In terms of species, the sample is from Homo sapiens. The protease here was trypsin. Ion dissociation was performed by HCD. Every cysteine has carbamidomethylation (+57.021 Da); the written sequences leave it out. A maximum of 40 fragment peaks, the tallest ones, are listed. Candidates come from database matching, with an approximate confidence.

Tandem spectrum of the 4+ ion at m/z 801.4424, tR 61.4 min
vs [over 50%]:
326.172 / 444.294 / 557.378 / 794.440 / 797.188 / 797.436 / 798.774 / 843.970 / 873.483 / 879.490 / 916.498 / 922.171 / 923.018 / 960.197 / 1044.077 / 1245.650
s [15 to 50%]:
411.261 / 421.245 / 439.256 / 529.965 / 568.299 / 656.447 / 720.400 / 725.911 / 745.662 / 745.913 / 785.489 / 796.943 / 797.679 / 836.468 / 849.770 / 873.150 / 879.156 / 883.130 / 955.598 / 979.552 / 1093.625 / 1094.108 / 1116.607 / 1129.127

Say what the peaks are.
y(4) at 444.294, y(5) +L at 557.378, y(6) +V at 656.447, y(7) +E at 785.489, y(9) +GL at 955.598, y(13)++ at 725.911, y(14)++ +H at 794.440, y(14)+++ at 529.965, y(15)++ +V at 843.970, y(16)++ +A at 879.490, y(17)++ +S at 923.018, y(18)++ +I at 979.552, y(19)++ +E at 1044.077, y(21)++ +AV at 1129.127, y(22)+++ +H at 798.774, y(23)+++ +L at 836.468, y(24)+++ +Q at 879.156, y(25)+++ +E at 922.171, b(3) +[-17.0265]-QLT at 326.172, b(4) +L at 439.256, b(5) +E at 568.299, b(10) at 1116.607, b(11) +E at 1245.650, b(23)+++ at 849.770, b(4)-H2O at 421.245, a(4) at 411.261, parent-H2O++++ at 796.943, parent-NH3++++ at 797.188, parent-NH3++++ isotope at 797.436

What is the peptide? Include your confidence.
[-17.0265]-QLTLEQLHAVEISAVHSRDHGLEVLGLVR
Conf.: confident

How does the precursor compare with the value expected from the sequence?
Since the calculated m/z is 801.4387, the error works out to +4.6 ppm.

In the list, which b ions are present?
b3, b4, b5, b10, b11 and b23.